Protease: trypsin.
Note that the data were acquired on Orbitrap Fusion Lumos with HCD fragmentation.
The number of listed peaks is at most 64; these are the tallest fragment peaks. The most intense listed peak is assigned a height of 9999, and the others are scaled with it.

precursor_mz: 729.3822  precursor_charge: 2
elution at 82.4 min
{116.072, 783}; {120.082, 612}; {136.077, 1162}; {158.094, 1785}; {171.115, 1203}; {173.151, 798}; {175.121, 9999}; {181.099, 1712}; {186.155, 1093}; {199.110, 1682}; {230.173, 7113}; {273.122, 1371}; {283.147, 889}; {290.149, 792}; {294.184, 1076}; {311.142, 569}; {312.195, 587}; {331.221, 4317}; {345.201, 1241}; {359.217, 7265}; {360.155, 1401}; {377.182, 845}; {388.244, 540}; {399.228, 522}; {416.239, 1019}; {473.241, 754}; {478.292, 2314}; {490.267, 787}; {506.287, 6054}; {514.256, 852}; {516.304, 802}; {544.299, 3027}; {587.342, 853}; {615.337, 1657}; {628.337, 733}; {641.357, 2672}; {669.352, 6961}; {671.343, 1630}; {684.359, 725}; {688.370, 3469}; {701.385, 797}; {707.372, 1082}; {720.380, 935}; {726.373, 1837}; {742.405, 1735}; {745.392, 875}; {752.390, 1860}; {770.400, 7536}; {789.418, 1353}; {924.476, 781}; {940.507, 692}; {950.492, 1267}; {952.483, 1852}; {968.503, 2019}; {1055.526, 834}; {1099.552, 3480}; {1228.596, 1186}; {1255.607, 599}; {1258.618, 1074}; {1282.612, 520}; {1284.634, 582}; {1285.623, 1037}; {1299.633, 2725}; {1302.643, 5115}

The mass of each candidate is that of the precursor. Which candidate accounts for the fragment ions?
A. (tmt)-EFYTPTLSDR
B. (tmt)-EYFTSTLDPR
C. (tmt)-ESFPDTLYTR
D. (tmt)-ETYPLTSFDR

(tmt)-EFYTPTLSDR, labeled A. b and y ions matched: 13 for A, 7 for B, 3 for C and 5 for D.

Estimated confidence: firm, 99%
Assignments: 120.08: Imm-F, 136.08: Imm-Y, 158.09: y(1)-NH3, 171.12: internal TP-CO, 175.12: y(1), 181.10: internal TP-H2O, 199.11: internal TP, 230.17: cleaved tag, 273.12: y(2)-NH3, 283.15: internal FY-CO, 290.15: y(2), 294.18: internal PTL-H2O, 311.14: internal FY, 312.20: internal PTL, 331.22: a(1), 359.22: b(1), 360.16: y(3)-NH3, 377.18: y(3), 399.23: internal PTLS, 473.24: y(4)-NH3, 478.29: a(2), 490.27: y(4), 506.29: b(2), 514.26: internal PTLSD, 641.36: a(3), 669.35: b(3), 671.34: y(6)-NH3, 688.37: y(6), 720.38: precursor-H2O²⁺, 742.41: a(4), 752.39: b(4)-H2O, 770.40: b(4), 789.42: y(7), 940.51: a(6), 950.49: b(6)-H2O, 952.48: y(8), 968.50: b(6), 1099.55: y(9)